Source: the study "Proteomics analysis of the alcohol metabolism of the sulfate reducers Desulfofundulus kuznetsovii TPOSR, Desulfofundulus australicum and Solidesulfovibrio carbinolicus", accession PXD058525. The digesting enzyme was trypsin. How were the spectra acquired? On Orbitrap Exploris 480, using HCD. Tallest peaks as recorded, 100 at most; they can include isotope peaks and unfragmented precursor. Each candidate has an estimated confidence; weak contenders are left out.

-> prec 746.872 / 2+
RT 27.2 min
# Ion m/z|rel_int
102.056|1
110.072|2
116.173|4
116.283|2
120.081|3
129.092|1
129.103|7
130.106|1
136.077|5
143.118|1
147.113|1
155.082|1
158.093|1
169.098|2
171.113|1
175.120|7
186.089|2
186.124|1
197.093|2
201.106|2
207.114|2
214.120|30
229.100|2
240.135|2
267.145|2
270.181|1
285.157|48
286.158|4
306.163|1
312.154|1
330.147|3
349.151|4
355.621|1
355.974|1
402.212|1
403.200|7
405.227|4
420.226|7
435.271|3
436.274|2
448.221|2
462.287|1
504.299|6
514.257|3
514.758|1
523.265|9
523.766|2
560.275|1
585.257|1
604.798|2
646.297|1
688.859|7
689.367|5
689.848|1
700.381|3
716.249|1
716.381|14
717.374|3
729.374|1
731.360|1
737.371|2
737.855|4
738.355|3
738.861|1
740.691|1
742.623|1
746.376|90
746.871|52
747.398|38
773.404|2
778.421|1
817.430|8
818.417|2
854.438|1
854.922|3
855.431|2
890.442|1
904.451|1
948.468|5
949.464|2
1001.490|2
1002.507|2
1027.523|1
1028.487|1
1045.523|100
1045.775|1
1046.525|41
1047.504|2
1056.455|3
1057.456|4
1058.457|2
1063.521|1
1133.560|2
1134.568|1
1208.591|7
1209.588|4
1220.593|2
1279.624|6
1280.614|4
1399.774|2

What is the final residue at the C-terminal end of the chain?
Arginine, i.e. R.

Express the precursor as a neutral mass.
1491.729 Da = 2 × (m/z − 1.00728).

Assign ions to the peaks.
y9 = 1045.523 | p^2 = 746.871 | b3 = 285.157 | y9+i = 1046.525 | b2 = 214.120 | y6 = 716.381 | y9^2 = 523.265 | y7 = 817.430 | y1 = 175.120 | y10 = 1208.591 | a4 = 420.226 | y4 = 504.299 | y11 = 1279.624 | y8 = 948.468 | immonium Y = 136.077 | y10+i = 1209.588 | b3+i = 286.158 | internal-NAY = 349.151 | y3 = 405.227 | y9-H2O^2 = 514.257 | internal-PMT = 330.147 | y9^2+i = 523.766 | y8+i = 949.464 | y10^2 = 604.798 | b4 = 448.221 | b2-NH3 = 197.093 | b3-H2O = 267.145 | internal-PM-CO = 201.106 | internal-PM = 229.100 | internal-NA = 186.089 | y9-H2O^2+i = 514.758 | y9-NH3 = 1028.487 | y2 = 306.163 | y1-NH3 = 158.093 | a2 = 186.124 | internal-PDV = 312.154

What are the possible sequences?
VNAYPMTPDVVMR - 99%

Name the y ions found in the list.
y1, y2, y3, y4, y6, y7, y8, y9, y10 and y11.

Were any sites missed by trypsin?
There are none.